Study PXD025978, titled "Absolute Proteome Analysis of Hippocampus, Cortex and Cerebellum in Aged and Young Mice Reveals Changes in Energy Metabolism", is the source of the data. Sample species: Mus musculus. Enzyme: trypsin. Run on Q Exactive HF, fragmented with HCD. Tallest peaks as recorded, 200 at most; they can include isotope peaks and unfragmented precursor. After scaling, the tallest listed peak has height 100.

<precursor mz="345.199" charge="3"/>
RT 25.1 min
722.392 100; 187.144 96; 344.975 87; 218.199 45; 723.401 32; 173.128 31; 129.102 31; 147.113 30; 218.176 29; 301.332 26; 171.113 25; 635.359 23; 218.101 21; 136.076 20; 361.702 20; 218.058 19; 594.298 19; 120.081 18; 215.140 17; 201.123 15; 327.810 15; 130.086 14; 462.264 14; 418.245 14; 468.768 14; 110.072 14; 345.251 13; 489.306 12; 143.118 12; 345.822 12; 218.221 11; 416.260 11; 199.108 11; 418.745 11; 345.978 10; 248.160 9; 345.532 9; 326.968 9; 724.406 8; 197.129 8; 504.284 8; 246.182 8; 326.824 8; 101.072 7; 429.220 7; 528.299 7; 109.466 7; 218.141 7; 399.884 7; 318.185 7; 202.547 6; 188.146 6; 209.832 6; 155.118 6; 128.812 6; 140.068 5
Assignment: PTLSGQRFK
Conf.: firm
Molecular formula: C46H76N14O13; Calculated mass: 1032.5716 Da; Matched intensity: 36%; Bonds covered: 5 of 8; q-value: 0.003; Measured neutral mass: 1032.575 Da
Fragment annotation: {"147.113": "y1+ +K", "635.359": "y5+", "318.185": "y5++", "722.392": "y6+ +S", "361.702": "y6++", "418.245": "y7++ +L", "468.768": "y8++ +T", "199.108": "b2+ +PT", "129.102": "y1-H2O+", "130.086": "y1-NH3+", "171.113": "a2+", "429.220": "internal SGQR", "101.072": "immonium Q", "120.081": "immonium F", "418.745": "y7++ isotope", "723.401": "y6+ isotope", "724.406": "y6+ 2nd isotope"}